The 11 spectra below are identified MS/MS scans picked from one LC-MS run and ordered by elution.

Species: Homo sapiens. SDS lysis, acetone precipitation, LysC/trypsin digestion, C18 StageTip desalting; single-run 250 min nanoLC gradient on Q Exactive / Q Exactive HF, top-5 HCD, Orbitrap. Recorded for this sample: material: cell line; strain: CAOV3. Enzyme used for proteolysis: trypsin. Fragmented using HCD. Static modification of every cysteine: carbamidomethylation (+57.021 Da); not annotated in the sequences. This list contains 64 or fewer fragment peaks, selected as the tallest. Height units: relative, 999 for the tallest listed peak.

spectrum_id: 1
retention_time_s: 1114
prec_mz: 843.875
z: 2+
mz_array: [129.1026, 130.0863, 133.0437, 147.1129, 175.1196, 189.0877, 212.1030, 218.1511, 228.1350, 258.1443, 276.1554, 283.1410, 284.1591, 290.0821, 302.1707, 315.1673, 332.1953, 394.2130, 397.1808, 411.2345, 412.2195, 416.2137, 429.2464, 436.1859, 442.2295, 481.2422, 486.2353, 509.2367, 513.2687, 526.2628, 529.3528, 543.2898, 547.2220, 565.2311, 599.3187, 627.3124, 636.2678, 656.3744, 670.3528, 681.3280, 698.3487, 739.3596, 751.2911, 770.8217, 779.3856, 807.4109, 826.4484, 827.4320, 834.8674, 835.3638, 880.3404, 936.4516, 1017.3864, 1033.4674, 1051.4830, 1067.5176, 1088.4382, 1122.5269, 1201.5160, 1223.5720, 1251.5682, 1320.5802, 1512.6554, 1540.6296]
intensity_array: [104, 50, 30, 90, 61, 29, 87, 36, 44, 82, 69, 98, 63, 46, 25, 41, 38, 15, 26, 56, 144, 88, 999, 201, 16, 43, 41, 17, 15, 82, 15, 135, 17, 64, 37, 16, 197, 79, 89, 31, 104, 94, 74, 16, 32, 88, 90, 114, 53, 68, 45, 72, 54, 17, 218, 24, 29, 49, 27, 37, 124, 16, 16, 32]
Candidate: EAERLAHEDAECEK (99%)
Modifications: only the fixed ones; Chemical formula: C67H107N21O28S; Explained intensity: 42%; Order taken from the database: E1-R4
Matched peaks: y1 at 147.1129; y2 at 276.1554; y3 at 436.1859; y4 at 565.2311; y5 at 636.2678; y6 at 751.2911; y7 at 880.3404; y8 at 1017.3864; y9 at 1088.4382; y10 at 1201.5160; b4 at 486.2353; b5 at 599.3187; b6 at 670.3528; b7 at 807.4109; b8 at 936.4516; b9 at 1051.4830; b10 at 1122.5269; b11 at 1251.5682; b13 at 1540.6296; b13^2 at 770.8217; y1-H2O at 129.1026; y1-NH3 at 130.0863; y2-H2O at 258.1443; y4-H2O at 547.2220; b9-H2O at 1033.4674; a11 at 1223.5720; parent-H2O^2 at 834.8674; parent-NH3^2 at 835.3638; imm C(cam) at 133.0437

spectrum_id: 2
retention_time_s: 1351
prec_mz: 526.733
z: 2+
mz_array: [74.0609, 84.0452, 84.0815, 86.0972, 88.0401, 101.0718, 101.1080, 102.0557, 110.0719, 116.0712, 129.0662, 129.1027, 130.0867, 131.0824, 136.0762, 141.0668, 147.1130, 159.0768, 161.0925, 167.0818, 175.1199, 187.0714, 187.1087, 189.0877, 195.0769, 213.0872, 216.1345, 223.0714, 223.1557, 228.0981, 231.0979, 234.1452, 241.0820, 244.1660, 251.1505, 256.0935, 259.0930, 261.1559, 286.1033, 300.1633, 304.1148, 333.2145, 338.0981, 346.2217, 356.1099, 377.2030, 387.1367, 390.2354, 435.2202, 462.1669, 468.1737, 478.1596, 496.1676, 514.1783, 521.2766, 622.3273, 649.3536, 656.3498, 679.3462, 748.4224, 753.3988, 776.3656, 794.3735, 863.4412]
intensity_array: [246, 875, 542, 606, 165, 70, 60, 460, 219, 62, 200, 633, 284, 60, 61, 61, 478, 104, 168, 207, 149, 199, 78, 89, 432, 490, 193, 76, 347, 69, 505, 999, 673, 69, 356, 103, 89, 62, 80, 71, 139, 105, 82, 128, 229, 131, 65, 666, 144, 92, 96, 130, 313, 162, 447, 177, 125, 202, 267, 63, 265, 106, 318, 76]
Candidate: EEN[+0.9840]GTMGVSK (99%)
Modifications: deamidation on N3; Chemical formula: C41H69N11O19S; Explained intensity: 58%; Order taken from the database: none
Matched peaks: y1 at 147.1130; y2 at 234.1452; y3 at 333.2145; y4 at 390.2354; y5 at 521.2766; y6 at 622.3273; y7 at 679.3462; y8 at 794.3735; b2 at 259.0930; y1-H2O at 129.1027; y1-NH3 at 130.0867; y2-H2O at 216.1345; y8-H2O at 776.3656; b2-H2O at 241.0820; b3-H2O at 356.1099; b5-H2O at 514.1783; a1 at 102.0557; a2 at 231.0979; int. GT-CO at 131.0824; int. GT-H2O at 141.0668; int. GT at 159.0768; int. VS at 187.1087; imm T at 74.0609; imm E-H2O at 84.0452; imm K-NH3 at 84.0815; imm K at 101.1080

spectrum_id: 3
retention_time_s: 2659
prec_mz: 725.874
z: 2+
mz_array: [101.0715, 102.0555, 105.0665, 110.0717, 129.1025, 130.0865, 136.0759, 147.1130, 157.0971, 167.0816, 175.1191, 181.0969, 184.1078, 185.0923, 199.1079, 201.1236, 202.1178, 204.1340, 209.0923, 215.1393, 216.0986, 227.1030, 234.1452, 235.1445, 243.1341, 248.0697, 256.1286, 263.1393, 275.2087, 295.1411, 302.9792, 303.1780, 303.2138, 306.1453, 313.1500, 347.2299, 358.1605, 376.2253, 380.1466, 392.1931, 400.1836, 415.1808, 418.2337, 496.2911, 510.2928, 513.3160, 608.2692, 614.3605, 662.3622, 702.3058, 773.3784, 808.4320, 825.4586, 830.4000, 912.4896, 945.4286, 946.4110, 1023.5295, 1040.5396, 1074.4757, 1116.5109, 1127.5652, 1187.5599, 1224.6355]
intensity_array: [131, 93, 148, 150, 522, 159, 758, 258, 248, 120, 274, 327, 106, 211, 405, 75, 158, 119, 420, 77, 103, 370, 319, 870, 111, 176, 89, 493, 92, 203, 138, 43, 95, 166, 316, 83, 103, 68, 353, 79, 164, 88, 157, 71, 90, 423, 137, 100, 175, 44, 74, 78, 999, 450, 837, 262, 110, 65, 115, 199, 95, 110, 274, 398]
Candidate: EPPSQSPNTPLQR (99%)
Modifications: none; Chemical formula: C61H99N19O22; Explained intensity: 39%; Order taken from the database: E1-P2, P3-Q5, P7-N8, P10-L11
Matched peaks: y1 at 175.1191; y2 at 303.1780; y4 at 513.3160; y5 at 614.3605; y7 at 825.4586; y8 at 912.4896; y11 at 1224.6355; b2 at 227.1030; y4-NH3 at 496.2911; y7-NH3 at 808.4320; y9-NH3 at 1023.5295; b2-H2O at 209.0923; b3-H2O at 306.1453; b6-H2O at 608.2692; a1 at 102.0555; a2 at 199.1079; int. PSQ-H2O at 295.1411; int. PSQ at 313.1500; int. PSQS at 400.1836; imm Q at 101.0715

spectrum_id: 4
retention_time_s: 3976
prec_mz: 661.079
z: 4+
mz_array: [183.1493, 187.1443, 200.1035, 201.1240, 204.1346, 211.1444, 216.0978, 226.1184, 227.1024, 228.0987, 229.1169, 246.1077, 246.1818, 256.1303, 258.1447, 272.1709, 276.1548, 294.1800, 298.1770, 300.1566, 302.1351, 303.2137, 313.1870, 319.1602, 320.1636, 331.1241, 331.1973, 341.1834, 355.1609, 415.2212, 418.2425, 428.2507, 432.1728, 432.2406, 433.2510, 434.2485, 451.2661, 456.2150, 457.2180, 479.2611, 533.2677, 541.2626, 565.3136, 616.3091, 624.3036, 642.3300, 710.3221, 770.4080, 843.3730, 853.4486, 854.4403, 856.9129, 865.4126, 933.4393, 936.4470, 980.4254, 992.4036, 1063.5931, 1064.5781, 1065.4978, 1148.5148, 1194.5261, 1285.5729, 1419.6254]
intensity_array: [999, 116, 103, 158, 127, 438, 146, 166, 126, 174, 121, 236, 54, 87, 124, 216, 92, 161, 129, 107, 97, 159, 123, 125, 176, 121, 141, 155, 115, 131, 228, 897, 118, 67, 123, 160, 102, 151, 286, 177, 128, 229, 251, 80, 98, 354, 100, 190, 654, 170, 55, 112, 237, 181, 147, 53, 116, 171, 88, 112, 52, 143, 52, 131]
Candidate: SAPLSQDTKPPVPQEEAGQDHPPSK with an M+1 precursor (90%)
Modifications: none; Chemical formula: C113H178N32O41; Explained intensity: 29%; Order taken from the database: S1-P3, L4-K9, P10-V12, P13-Q14, G18-D20, P23-K25
Matched peaks: y3 at 331.1973; y4 at 428.2507; y5 at 565.3136; y8 at 865.4126; y9 at 936.4470; y10 at 1065.4978; y11 at 1194.5261; y13 at 1419.6254; y13^2 at 710.3221; y16^2 at 856.9129; b3 at 256.1303; y3-H2O at 313.1870; int. PPV at 294.1800; int. PLS at 298.1770; int. SQD at 331.1241; int. PQE at 355.1609; int. SQDT at 432.1728; int. PLSQD at 541.2626

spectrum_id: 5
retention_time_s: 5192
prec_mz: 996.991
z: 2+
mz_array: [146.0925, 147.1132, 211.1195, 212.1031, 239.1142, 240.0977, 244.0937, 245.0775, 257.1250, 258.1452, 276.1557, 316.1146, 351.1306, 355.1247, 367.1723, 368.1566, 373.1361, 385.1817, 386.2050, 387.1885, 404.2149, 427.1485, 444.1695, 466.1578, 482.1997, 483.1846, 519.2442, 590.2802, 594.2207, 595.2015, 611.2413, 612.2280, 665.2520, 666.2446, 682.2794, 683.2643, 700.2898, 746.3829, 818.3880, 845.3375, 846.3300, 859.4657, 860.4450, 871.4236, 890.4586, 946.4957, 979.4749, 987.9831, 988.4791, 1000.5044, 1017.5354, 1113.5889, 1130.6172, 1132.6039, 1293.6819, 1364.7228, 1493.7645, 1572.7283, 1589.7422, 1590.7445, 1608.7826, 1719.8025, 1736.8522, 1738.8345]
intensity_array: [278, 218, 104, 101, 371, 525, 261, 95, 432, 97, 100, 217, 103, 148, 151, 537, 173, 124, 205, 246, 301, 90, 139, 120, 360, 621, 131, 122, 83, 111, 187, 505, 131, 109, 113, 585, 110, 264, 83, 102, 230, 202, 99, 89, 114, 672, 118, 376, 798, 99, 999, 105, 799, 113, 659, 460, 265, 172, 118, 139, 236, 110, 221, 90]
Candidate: QQQDEAYLASLRADQEK (99%)
Modifications: none; Chemical formula: C83H133N25O32; Explained intensity: 86%; Order taken from the database: none
Matched peaks: y1 at 147.1132; y2 at 276.1557; y3 at 404.2149; y4 at 519.2442; y5 at 590.2802; y6 at 746.3829; y7 at 859.4657; y8 at 946.4957; y9 at 1017.5354; y10 at 1130.6172; y11 at 1293.6819; y12 at 1364.7228; y13 at 1493.7645; y14 at 1608.7826; y15 at 1736.8522; b2 at 257.1250; b3 at 385.1817; b6 at 700.2898; b14 at 1589.7422; y2-H2O at 258.1452; y3-H2O at 386.2050; y3-NH3 at 387.1885; y9-NH3 at 1000.5044; y10-NH3 at 1113.5889; b2-H2O at 239.1142; b2-NH3 at 240.0977; b3-H2O at 367.1723; b3-NH3 at 368.1566; b4-H2O at 482.1997; b4-NH3 at 483.1846; b5-H2O at 611.2413; b5-NH3 at 612.2280; b6-H2O at 682.2794; b6-NH3 at 683.2643; b7-H2O at 845.3375; b7-NH3 at 846.3300; b14-NH3 at 1572.7283; parent-H2O^2 at 987.9831; parent-NH3^2 at 988.4791; int. QD at 244.0937; int. DE at 245.0775; int. DEA at 316.1146; int. QDE-H2O at 355.1247; int. QDE at 373.1361; b14+i at 1590.7445

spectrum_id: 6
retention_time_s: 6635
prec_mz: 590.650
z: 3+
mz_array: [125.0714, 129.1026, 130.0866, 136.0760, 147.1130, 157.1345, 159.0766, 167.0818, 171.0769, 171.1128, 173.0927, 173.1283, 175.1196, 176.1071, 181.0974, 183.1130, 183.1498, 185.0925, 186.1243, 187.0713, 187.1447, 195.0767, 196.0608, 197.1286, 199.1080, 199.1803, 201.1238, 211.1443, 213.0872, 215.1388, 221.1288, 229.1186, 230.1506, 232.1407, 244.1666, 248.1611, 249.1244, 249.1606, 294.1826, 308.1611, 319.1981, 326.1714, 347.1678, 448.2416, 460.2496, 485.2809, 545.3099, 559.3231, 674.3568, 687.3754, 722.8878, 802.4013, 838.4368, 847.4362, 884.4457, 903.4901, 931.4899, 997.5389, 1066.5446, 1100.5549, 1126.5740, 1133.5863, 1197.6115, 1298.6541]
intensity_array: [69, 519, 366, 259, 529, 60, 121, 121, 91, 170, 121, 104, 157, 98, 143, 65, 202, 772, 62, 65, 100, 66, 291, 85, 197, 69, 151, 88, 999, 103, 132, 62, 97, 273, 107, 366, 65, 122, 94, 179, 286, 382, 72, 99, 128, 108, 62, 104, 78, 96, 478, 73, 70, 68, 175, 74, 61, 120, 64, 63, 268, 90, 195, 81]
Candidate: DPLPTIASREEIEATK (99%)
Modifications: none; Chemical formula: C76H128N20O28; Explained intensity: 60%; Order taken from the database: D1-P2, T5-I6, A7-I12
Matched peaks: y1 at 147.1130; y2 at 248.1611; y3 at 319.1981; y4 at 448.2416; y10 at 1133.5863; y12^2 at 674.3568; y13^2 at 722.8878; b2 at 213.0872; b3 at 326.1714; y1-H2O at 129.1026; y1-NH3 at 130.0866; y2-H2O at 230.1506; b2-H2O at 195.0767; b3-H2O at 308.1611; a2 at 185.0925; int. AS at 159.0766; int. PT-CO at 171.1128; int. AT at 173.0927; int. PT-H2O at 181.0974; int. PL-CO at 183.1498; int. TI-CO at 187.1447; int. TI-H2O at 197.1286; int. PT at 199.1080; int. PL at 211.1443; int. TI at 215.1388

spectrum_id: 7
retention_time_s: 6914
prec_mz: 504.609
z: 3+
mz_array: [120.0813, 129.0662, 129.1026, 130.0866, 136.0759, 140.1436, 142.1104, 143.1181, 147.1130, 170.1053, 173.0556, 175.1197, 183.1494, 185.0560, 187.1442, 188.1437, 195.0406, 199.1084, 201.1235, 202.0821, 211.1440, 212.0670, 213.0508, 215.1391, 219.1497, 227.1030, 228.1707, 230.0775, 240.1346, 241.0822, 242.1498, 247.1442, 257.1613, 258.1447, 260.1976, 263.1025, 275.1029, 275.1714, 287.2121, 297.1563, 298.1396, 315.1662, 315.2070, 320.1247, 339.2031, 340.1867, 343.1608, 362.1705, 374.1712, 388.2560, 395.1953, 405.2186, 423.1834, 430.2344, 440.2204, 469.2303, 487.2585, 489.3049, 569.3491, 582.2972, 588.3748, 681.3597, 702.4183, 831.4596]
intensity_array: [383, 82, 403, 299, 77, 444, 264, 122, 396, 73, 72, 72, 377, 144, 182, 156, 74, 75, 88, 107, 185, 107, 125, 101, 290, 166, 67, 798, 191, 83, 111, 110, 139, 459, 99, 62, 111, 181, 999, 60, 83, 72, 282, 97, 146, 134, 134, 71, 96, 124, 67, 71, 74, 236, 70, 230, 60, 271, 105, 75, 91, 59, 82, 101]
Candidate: DNLPLQENVTIQK (99%)
Modifications: none; Chemical formula: C65H110N18O23; Explained intensity: 38%; Order taken from the database: D1-N2, L5-Q6
Matched peaks: y1 at 147.1130; y2 at 275.1714; y3 at 388.2560; y4 at 489.3049; y5 at 588.3748; y6 at 702.4183; y7 at 831.4596; b2 at 230.0775; b3 at 343.1608; b4 at 440.2204; b6 at 681.3597; y1-H2O at 129.1026; y1-NH3 at 130.0866; y2-H2O at 257.1613; y2-NH3 at 258.1447; b2-H2O at 212.0670; b2-NH3 at 213.0508; b4-NH3 at 423.1834; a2 at 202.0821; a3 at 315.1662; int. PLQ at 339.2031

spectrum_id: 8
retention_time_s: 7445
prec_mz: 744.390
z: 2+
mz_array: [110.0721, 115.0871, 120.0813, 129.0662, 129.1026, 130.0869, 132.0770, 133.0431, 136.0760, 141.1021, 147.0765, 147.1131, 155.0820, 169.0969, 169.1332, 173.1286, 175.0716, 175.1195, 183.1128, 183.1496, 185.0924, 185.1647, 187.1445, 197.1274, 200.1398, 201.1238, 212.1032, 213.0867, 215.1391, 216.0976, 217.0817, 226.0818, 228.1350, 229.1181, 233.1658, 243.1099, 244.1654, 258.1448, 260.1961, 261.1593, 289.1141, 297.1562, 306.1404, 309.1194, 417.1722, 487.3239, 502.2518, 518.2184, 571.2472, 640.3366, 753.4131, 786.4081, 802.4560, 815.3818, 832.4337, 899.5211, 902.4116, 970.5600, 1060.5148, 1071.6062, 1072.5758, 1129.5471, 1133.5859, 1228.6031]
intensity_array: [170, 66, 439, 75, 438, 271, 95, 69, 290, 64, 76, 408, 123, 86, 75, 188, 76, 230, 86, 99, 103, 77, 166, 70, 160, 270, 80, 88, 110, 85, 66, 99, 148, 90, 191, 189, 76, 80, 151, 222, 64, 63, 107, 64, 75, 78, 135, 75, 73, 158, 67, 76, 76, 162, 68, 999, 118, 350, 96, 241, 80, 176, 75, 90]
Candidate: SSNQTAPSLN[+0.9840]NIIK (95%)
Modifications: deamidation on N10; Chemical formula: C62H106N18O24; Explained intensity: 35%; Order taken from the database: P7-N10, N11-I12
Matched peaks: y1 at 147.1131; y2 at 260.1961; y4 at 487.3239; y8 at 899.5211; y9 at 970.5600; y10 at 1071.6062; b2 at 175.0716; b3 at 289.1141; b4 at 417.1722; b5 at 518.2184; y1-H2O at 129.1026; y1-NH3 at 130.0869; b6-H2O at 571.2472; a2 at 147.0765

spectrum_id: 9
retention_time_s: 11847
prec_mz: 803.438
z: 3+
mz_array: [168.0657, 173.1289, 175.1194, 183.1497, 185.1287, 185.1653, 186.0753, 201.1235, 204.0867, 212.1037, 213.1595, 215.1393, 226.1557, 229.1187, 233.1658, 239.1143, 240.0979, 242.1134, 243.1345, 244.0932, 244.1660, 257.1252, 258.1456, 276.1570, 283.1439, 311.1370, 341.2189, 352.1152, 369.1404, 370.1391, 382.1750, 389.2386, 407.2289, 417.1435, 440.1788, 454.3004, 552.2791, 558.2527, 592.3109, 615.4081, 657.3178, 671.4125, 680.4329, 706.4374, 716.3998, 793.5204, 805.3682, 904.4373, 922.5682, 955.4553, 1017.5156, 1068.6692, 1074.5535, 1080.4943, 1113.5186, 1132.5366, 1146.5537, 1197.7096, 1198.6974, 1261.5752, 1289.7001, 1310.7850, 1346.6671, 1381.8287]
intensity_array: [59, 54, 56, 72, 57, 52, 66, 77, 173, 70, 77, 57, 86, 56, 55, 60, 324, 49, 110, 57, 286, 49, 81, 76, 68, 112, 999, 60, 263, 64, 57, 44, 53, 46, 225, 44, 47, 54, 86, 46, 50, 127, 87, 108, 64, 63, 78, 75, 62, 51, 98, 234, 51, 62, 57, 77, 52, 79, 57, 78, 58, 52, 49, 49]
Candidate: QQEALEEQAALEPKLDLLLEK (90%)
Modifications: none; Chemical formula: C106H178N26O37; Explained intensity: 28%; Order taken from the database: E3-A9, P13-D16, E20-K21
Matched peaks: y2 at 276.1570; y3 at 389.2386; y5 at 615.4081; y9 at 1068.6692; y10 at 1197.7096; y11 at 1310.7850; y12 at 1381.8287; b2 at 257.1252; y2-H2O at 258.1456; b2-H2O at 239.1143; b2-NH3 at 240.0979; b3-NH3 at 369.1404; b4-NH3 at 440.1788; b5-H2O at 552.2791; b10-H2O at 1080.4943; int. PKLDLL at 680.4329

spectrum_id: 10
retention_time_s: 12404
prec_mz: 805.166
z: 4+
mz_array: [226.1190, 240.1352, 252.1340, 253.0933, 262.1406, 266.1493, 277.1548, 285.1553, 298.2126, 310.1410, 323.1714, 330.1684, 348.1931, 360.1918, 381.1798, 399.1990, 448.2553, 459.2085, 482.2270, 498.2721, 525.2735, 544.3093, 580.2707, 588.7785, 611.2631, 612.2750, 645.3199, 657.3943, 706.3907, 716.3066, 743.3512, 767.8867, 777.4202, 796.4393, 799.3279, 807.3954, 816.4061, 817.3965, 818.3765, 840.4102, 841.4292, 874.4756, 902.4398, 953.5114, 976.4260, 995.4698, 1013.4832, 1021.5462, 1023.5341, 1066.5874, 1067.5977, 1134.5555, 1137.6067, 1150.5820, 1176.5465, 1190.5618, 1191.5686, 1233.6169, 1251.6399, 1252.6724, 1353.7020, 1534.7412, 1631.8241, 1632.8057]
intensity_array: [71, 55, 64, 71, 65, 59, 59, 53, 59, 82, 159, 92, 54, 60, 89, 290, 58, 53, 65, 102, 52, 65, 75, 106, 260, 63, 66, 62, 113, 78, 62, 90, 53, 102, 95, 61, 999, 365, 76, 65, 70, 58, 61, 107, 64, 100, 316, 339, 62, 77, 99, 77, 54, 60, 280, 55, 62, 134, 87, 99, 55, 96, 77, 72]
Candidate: TVEEGAETPVYLALLPPDATEPQGQLVHDK (90%)
Modifications: none; Chemical formula: C143H225N35O49; Explained intensity: 57%; Order taken from the database: T1-E3, G5-E7, T8-V10, L12-L15, P17-A19, P22-Q23, G24-L26, D29-K30
Matched peaks: y2 at 262.1406; y3 at 399.1990; y4 at 498.2721; y7 at 796.4393; y7^3 at 266.1493; y9 at 1021.5462; y10 at 1150.5820; y11 at 1251.6399; y14 at 1534.7412; y14^2 at 767.8867; y15 at 1631.8241; y15^2 at 816.4061; b3 at 330.1684; b4 at 459.2085; b7 at 716.3066; b10 at 1013.4832; b11 at 1176.5465; y11-H2O at 1233.6169; y15-H2O^2 at 807.3954; b10-H2O at 995.4698; int. PQ at 226.1190; int. HD at 253.0933; int. YL at 277.1548; int. LAL at 298.2126; int. PPD at 310.1410; int. YLA at 348.1931; int. PVY at 360.1918; int. PPDA at 381.1798; int. PPDAT at 482.2270

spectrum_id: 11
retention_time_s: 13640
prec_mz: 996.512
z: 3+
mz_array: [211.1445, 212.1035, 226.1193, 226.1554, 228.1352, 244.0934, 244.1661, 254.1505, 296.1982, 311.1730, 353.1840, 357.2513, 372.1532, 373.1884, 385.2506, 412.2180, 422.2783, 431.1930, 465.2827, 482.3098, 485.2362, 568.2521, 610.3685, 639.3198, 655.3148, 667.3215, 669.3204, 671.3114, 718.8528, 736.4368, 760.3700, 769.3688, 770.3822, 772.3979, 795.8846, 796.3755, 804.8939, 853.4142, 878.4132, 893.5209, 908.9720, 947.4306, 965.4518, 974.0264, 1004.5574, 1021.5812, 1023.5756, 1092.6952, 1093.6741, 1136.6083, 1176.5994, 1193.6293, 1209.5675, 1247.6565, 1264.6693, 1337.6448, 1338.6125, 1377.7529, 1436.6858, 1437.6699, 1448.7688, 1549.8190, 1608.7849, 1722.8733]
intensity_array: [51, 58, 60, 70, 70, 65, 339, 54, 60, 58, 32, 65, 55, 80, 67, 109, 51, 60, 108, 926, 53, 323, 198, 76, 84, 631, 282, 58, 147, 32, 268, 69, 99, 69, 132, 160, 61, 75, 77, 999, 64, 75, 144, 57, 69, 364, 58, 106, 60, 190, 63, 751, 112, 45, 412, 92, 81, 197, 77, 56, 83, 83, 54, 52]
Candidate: [+42.0106]-FGGEHVPNSPFQVTALAGDQPSVQPPLR (90%)
Modifications: acetylation on the N-terminus; Chemical formula: C134H203N37O41; Explained intensity: 52%; Order taken from the database: F1-A15, P21-V23, P25-R28
Matched peaks: y4 at 482.3098; y5 at 610.3685; y8 at 893.5209; y9 at 1021.5812; y10 at 1136.6083; y11 at 1193.6293; y12 at 1264.6693; y13 at 1377.7529; y4-NH3 at 465.2827; y9-NH3 at 1004.5574; y11-NH3 at 1176.5994; b16-H2O^2 at 853.4142; int. PL at 211.1445; int. PN at 212.1035; int. QP at 226.1193; int. QV at 228.1352; int. DQ at 244.0934; int. VPN at 311.1730; int. AGDQ at 372.1532; int. PFQ at 373.1884; int. QPSV at 412.2180; int. PNSPFQ at 671.3114